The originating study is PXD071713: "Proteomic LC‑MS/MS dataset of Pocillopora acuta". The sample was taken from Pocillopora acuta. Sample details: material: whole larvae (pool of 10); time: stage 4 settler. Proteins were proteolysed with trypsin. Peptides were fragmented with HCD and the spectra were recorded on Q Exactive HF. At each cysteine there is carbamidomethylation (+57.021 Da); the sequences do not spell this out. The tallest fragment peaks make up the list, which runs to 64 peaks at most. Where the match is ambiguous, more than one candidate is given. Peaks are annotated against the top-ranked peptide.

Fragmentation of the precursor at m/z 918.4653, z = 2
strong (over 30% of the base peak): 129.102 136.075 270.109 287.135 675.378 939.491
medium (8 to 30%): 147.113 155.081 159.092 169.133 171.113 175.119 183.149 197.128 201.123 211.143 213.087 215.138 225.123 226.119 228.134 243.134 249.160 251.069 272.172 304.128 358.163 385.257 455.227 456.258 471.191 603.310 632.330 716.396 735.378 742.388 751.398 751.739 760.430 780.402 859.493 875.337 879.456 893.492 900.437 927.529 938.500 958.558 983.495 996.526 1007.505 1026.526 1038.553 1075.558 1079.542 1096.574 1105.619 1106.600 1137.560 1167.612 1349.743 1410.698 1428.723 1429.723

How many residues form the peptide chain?
A total of 15 residues.

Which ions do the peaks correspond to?
147.113	y1
632.330	y5
760.430	y6
859.493	y7
958.558	y8
1105.619	y9
1349.743	y11
675.378	y11^2+
243.134	b2
129.102	y1-H2O
225.123	b2-H2O
215.138	a2

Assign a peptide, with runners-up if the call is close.
[Acetyl]-SLEDPFFVVKEEVQK, fairly high

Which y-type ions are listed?
y1, y5, y6, y7, y8, y9 and y11.

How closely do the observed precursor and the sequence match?
The calculated m/z comes out at 918.4749, for an error of -10.5 ppm.